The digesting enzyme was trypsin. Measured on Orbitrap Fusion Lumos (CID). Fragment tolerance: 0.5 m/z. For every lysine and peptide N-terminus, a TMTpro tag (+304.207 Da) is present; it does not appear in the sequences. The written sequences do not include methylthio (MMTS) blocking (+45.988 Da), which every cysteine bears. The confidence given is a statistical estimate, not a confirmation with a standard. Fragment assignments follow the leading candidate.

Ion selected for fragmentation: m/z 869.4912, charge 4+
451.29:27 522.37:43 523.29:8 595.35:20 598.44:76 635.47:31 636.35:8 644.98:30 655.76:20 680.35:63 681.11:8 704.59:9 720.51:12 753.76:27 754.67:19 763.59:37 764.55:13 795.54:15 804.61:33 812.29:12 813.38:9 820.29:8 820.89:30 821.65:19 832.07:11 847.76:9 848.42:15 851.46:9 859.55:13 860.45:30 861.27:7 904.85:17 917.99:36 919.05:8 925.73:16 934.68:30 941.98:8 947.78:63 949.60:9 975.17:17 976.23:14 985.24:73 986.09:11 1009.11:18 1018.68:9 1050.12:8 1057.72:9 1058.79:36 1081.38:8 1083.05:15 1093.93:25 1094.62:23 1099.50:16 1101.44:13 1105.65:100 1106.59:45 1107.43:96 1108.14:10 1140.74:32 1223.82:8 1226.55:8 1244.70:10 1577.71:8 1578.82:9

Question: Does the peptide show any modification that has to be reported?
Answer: No reportable modification.

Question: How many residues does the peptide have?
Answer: Residue count: 21.

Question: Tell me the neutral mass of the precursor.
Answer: 3473.936 Da, obtained as 4 × (m/z − 1.00728).

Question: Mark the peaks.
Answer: 451.29 y(1), 522.37 y(2), 523.29 y(2) iso1, 595.35 b(5)^2, 598.44 y(6)^2, 635.47 y(3), 636.35 y(3) iso1, 644.98 b(6)^2, 680.35 b(7)^2, 720.51 y(8)^2, 763.59 y(5), 764.55 y(5) iso1, 804.61 b(9)^2, 820.89 y(10)^2, 859.55 b(10)-H2O^2, 917.99 b(11)^2, 925.73 y(12)-H2O^2, 934.68 y(12)^2, 947.78 b(18)^3, 975.17 b(12)^2, 985.24 y(13)^2, 1009.11 b(20)^3, 1018.68 b(13)^2, 1058.79 y(14)^2, 1083.05 b(14)^2, 1093.93 y(15)^2, 1140.74 b(15)^2, 1244.70 y(18)^2

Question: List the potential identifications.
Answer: KTCTTVAFTQVNSEDKGALAK, 0.99

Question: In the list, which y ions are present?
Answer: y1, y2, y3, y5, y6, y8, y10, y12, y13, y14, y15 and y18.

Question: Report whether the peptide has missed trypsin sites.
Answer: Yes; the enzyme missed 2, after K1 and K16.

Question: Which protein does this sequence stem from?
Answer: Large ribosomal subunit protein eL8 (RPL7A, P62424), residues 197 to 217.

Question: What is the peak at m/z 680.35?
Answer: m/z 680.35 corresponds to b(7)^2, i.e. the first 7 residues (KTCTTVA), charge 2+.